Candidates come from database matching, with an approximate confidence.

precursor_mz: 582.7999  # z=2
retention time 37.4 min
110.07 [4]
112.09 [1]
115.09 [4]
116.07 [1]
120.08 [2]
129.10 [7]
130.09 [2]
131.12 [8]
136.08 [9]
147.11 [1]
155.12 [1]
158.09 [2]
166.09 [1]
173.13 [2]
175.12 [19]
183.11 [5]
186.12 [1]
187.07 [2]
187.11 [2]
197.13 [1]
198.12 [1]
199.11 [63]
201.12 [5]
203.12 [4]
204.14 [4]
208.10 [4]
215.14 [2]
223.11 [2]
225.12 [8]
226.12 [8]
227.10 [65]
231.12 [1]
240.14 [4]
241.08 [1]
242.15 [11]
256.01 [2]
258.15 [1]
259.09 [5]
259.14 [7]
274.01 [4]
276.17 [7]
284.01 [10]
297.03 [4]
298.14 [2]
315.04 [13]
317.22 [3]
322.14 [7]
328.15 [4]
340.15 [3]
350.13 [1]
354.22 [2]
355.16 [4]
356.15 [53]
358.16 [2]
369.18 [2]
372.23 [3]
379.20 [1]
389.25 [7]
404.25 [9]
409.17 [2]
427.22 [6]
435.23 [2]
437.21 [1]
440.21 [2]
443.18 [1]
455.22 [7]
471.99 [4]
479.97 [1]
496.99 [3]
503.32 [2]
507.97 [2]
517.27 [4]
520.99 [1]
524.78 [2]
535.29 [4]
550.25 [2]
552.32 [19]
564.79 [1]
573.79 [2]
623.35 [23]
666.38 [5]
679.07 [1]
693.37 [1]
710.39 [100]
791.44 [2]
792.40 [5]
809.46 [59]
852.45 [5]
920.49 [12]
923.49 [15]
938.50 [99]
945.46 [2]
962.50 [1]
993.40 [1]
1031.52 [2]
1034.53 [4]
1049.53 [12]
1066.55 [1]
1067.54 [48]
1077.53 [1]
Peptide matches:
- PQ[Deamidated]EVSAYLTR - 99%
Modified residues: deamidation on Q2 | Molecular formula: C51H81N13O18 | Calculated mass: 1163.5823 Da | Error: +2.6 ppm | Matched intensity: 75% | Cleavages seen: 9 of 9 | Source protein: Armadillo repeat-containing protein 6 (ARMC6, Q6NXE6) | Protein positions: 107-116 | Taxon: Homo sapiens | Observed mass: 1163.585 Da
Assignments: immonium R-NH3 (112.09), immonium Y (136.08), y_1-NH3 (158.09), y_1 (175.12), int. VS (187.11), int. LT-H2O (197.13), a_2 (199.11), int. LT (215.14), b_2 (227.10), int. VSA-H2O (240.14), int. Q[Deamidated]E-H2O (241.08), int. VSA (258.15), int. Q[Deamidated]E (259.09), y_2-NH3 (259.14), y_2 (276.17), int. SAY (322.14), a_3 (328.15), b_3 (356.15), y_3-NH3 (372.23), y_3 (389.25), a_4 (427.22), int. SAYL (435.23), b_4-H2O (437.21), b_4 (455.22), y_4-NH3 (535.29), y_4 (552.32), p-H2O++ (573.79), y_5 (623.35), y_6 (710.39), y_7-H2O (791.44), y_7 (809.46), y_8-H2O (920.49), y_8 (938.50), y_9-H2O (1049.53), y_9 (1067.54)

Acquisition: Origin (species): Homo sapiens. Digest: trypsin. Fragmentation technique: HCD.